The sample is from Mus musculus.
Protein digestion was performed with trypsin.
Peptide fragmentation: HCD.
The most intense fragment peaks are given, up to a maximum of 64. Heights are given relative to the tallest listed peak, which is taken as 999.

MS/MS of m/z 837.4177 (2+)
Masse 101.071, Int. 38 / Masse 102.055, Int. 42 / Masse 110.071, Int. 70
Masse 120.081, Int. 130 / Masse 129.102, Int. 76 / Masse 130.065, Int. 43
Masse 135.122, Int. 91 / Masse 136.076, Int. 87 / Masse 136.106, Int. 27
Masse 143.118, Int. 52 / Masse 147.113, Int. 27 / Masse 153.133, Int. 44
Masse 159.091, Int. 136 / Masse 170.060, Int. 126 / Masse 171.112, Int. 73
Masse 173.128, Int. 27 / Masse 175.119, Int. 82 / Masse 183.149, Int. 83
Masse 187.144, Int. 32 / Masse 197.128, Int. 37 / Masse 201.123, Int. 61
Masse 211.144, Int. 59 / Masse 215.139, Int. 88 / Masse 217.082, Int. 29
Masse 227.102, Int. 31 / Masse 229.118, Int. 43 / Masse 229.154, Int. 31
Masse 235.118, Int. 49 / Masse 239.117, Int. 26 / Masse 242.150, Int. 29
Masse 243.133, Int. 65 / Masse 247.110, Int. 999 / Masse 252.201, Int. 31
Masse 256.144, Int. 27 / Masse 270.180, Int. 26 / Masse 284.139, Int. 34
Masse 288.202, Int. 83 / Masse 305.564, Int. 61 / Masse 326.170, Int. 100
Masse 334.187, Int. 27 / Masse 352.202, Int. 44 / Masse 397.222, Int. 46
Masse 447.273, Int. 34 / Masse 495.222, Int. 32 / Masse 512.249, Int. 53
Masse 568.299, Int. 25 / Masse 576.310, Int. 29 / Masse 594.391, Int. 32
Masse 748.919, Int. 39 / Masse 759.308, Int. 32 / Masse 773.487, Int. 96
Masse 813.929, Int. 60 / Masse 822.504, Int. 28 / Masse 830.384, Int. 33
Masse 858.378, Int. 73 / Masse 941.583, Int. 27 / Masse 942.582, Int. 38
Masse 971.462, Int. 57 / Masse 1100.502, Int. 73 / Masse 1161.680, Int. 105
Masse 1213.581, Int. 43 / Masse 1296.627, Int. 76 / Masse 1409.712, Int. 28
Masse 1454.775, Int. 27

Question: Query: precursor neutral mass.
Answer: 1672.821 Da, calculated as (m/z − 1.00728) × 2.

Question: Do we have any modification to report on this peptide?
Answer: No, nothing to report.

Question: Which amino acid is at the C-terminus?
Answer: It is methionine (M).

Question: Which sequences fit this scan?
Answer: YTEMPHVIEITLPM
P(correct): 99%

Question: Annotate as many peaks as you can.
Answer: 102.055 [immonium E], 110.071 [immonium H], 136.076 [immonium Y], 247.110 [y2], 334.187 [internal PHV], 576.310 [internal PHVIE], 759.308 [b6], 830.384 [a7], 858.378 [b7], 971.462 [b8], 1100.502 [b9], 1213.581 [b10], 1296.627 [b11-H2O], 1409.712 [y12]

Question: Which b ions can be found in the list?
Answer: b6, b7, b8, b9 and b10.

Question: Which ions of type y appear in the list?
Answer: y2 and y12.

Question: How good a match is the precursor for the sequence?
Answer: Expected m/z 837.4175; deviation +0.2 ppm.